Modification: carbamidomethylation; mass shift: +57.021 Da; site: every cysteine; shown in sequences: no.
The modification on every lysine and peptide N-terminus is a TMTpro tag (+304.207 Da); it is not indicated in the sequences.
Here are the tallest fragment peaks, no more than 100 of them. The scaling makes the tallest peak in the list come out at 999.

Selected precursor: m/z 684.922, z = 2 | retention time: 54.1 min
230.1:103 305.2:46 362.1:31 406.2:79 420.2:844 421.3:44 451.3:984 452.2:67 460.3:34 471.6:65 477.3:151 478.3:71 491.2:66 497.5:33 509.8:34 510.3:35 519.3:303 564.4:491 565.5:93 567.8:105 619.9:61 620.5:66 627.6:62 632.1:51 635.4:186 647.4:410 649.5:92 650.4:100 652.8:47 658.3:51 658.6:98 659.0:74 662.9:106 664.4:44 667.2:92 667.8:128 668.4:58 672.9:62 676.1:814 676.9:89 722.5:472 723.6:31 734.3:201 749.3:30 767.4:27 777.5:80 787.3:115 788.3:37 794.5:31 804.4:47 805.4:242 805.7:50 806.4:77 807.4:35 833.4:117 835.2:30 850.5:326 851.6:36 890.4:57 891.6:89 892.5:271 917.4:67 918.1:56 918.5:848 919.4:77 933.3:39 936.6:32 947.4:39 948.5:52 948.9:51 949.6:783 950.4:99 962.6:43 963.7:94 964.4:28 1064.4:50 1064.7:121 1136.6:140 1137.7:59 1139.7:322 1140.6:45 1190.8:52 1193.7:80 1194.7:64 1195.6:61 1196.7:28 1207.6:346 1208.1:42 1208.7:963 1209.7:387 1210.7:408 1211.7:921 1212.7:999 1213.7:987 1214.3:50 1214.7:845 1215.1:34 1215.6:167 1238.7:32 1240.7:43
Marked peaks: b1 (420.2); b1 isotope (421.3); y1 (451.3); y1 isotope (452.2); a2 (491.2); b2 (519.3); y2 (564.4); y2 isotope (565.5); y3 (635.4); b3 (647.4); precursor-H2O++ (676.1); y4 (722.5); y4 isotope (723.6); b4 (734.3); a5 (777.5); b5 (805.4); y5-NH3 (833.4); y5 (850.5); y5 isotope (851.6); b6 (918.5); b6 isotope (919.4); y6 (949.6); y6 isotope (950.4)
Sequence: DVQSAIK (99%)
Monoisotopic mass: 1367.8270 Da | Bonds covered: 6 of 6 | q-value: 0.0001 | From protein: Putative lipoprotein (KY5_5078, A0A291QF03) | Position in protein: 183-189 | Organism: Streptomyces formicae

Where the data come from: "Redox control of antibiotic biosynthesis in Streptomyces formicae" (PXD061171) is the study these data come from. The sample originates from Streptomyces formicae. Sample conditions: material: whole-cell biomass; medium: SFM agar; time: 5 days growth. Protease: trypsin. Tandem mass spectra were obtained on Orbitrap Eclipse by means of CID fragmentation. Fragments were measured at unit resolution, so match them within 0.5 m/z.